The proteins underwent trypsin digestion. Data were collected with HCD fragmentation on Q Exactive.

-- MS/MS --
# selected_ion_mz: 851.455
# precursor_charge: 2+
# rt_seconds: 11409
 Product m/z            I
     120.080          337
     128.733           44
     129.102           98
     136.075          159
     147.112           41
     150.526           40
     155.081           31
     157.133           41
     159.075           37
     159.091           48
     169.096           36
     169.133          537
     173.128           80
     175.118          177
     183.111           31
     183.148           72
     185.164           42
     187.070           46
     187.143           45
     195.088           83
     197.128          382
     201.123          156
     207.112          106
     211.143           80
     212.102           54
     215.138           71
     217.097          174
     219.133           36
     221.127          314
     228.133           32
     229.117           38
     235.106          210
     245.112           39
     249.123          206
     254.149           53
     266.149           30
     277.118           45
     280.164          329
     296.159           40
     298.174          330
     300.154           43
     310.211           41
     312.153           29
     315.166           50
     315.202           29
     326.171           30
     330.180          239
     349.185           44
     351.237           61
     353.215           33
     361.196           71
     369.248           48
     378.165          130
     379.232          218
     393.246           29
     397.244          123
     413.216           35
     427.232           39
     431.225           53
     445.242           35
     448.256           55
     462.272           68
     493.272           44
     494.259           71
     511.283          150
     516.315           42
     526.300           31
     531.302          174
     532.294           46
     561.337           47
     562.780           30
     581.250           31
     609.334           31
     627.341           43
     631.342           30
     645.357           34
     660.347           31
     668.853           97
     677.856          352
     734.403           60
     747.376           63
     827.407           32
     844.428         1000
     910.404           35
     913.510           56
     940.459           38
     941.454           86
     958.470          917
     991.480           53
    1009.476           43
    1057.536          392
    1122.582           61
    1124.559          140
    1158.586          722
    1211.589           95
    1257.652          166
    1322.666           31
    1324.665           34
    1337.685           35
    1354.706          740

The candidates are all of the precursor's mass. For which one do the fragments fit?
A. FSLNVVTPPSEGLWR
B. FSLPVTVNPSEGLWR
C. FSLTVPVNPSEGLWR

Final answer: B, FSLPVTVNPSEGLWR. Matching b and y ions: 10 for A, 16 for B and 14 for C.

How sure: 0.99
Ions assigned:
- 175.118: y1
- 361.196: y2
- 531.302: y4
- 660.347: y5
- 747.376: y6
- 844.428: y7
- 958.470: y8
- 1057.536: y9
- 1158.586: y10
- 1257.652: y11
- 1354.706: y12
- 677.856: y12^2
- 734.403: y13^2
- 235.106: b2
- 445.242: b4
- 645.357: b6
- 827.407: y7-NH3
- 940.459: y8-H2O
- 1337.685: y12-NH3
- 668.853: y12-H2O^2
- 217.097: b2-H2O
- 330.180: b3-H2O
- 427.232: b4-H2O
- 526.300: b5-H2O
- 627.341: b6-H2O
- 1211.589: b12-NH3
- 1324.665: b13-NH3
- 207.112: a2
- 159.075: internal EG-CO
- 169.133: internal PV-CO
- 173.128: internal SL-CO
- 183.111: internal SL-H2O
- 183.148: internal LP-CO
- 187.070: internal EG
- 197.128: internal PV
- 201.123: internal SL
- 211.143: internal LP
- 212.102: internal NP
- 280.164: internal SLP-H2O
- 298.174: internal SLP
- 300.154: internal EGL
- 310.211: internal LPV
- 315.166: internal TVN
- 397.244: internal SLPV
- 511.283: internal PVTVN
- 120.080: Imm-F
- 159.091: Imm-W